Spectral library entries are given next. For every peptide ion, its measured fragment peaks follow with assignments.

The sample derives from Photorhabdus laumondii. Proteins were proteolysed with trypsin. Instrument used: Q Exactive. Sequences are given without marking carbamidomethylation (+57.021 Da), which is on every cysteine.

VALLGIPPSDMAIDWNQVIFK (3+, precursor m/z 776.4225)
171.113 31 b2+
185.129 7 internal-AL
199.181 9 internal-LL-CO
201.124 8 internal-ID-CO
227.176 7 internal-LL
228.135 6 internal-QV
229.119 8 internal-ID
239.176 16
242.150 6
243.110 7 internal-NQ
270.181 6
284.197 49 b3+
294.181 52 y2+
300.119 8 internal-PSD
341.219 34 internal-QVI
342.178 7 internal-NQV
352.260 9
355.234 24 internal-ALLG
369.287 12 a4+
397.172 52 internal-PPSD
397.281 10 b4+
407.265 29 y3+
409.281 8
426.308 23 a5+
440.323 8
454.303 63 b5+
468.318 20
506.335 16 y4+
522.365 10
528.208 18 internal-PPSDM
539.393 19 a6+
544.216 10 internal-DWNQ
567.387 36 b6+
571.249 7
599.250 42 internal-PPSDMA
628.267 8
628.777 7
634.392 10 y5+
643.280 12
656.331 6
664.331 23
684.341 7
712.335 26
728.446 16
748.437 32 y6+
756.367 8
769.356 7
799.482 22
827.361 54
872.433 9 y15-NH3++
880.940 100 y15++
898.549 24
934.516 35 y7+
963.557 10 b10+
1049.542 68 y8+
1054.643 11
1094.588 7 b11+
1127.480 6
1162.628 24 y9+
1165.635 9 b12+
1183.689 7
1233.666 11 y10+
1255.548 11
1354.607 10
Chance of being right: 0.99

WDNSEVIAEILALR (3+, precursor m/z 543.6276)
130.065 3
157.134 8 internal-IA-CO
158.093 4 y1-NH3+
159.092 15 Imm-W
173.092 10 internal-AE-CO
175.119 31 y1+
185.129 13 internal-IA
185.165 3
197.129 4
199.181 4 internal-IL-CO
201.087 24 internal-AE
202.082 6 internal-NS
215.139 6
227.175 3 internal-IL
236.666 4 y4++
271.176 7 y2-NH3+
285.087 4
288.203 17 y2+
293.207 4 y5++
302.114 5 b2+
314.171 10 internal-IAE
316.151 3 internal-SEV
331.125 7 internal-NSE
338.207 3
342.214 5 y3-NH3+
359.240 62 y3+
416.157 7 b3+
422.696 3
427.253 3 internal-IAEI
428.143 4
429.125 4
430.193 7 internal-NSEV
445.307 11
446.152 7 internal-DNSE
472.325 100 y4+
503.189 4 b4+
527.210 4
528.195 7
534.304 3
569.199 3
585.409 67 y5+
597.197 6
614.219 9 b5-H2O+
615.208 9 b5-NH3+
632.232 18 b5+
658.301 3
686.276 6
696.262 5
696.441 6 y6-H2O+
703.305 6 a6+
713.290 10 b6-H2O+
714.277 21 b6-NH3+
714.452 62 y6+
731.300 30 b6+
767.477 5 y7-H2O+
785.488 83 y7+
799.361 3
827.364 8 b7-NH3+
844.383 8 b7+
898.398 4 b8-NH3+
898.576 13 y8+
915.424 6 b8+
1027.440 3 b9-NH3+
1044.464 7 b9+
Chance of being right: 0.99

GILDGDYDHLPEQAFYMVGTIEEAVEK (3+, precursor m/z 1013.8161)
219.113 5 internal-AF
229.118 4 internal-LD
258.145 7 y2-H2O+
267.116 7 internal-YM-CO
276.156 8 y2+
283.144 5 internal-FY-CO
284.197 6 b3+
295.111 7 internal-YM
311.139 8 internal-FY
355.161 9 internal-PEQ
375.224 9 y3+
426.198 5 internal-PEQA
446.261 13 y4+
575.305 12 y5+
583.274 4
601.282 6
621.256 6
642.278 6
677.799 6
682.339 6
700.351 7
701.273 5
704.346 22 y6+
706.309 8
727.336 7 b13++
753.849 6 b14-H2O++
754.345 6 b14-NH3++
762.852 23 b14++
779.847 5
814.377 4
816.314 10
817.440 13
822.386 7
836.385 10 b15++
861.367 4
861.876 4
917.916 5 b16++
918.478 20 y8+
929.397 9
957.489 9 y9-H2O+
975.500 100 y9+
986.424 5 b9+
1056.578 8
1071.509 5 a10+
1074.569 47 y10+
1099.506 20 b10+
1126.483 5
1170.469 7
1187.603 4 y11-H2O+
1205.608 36 y11+
1219.633 4
1241.504 6
1283.577 8
1284.565 6
1325.609 7 b12+
1354.593 6
1368.672 26 y12+
1453.665 7 b13+
1515.739 8 y13+
1524.697 15 b14+
1671.771 12 b15+
1834.849 5
1835.820 5
1940.945 4 y17+
Chance of being right: 0.99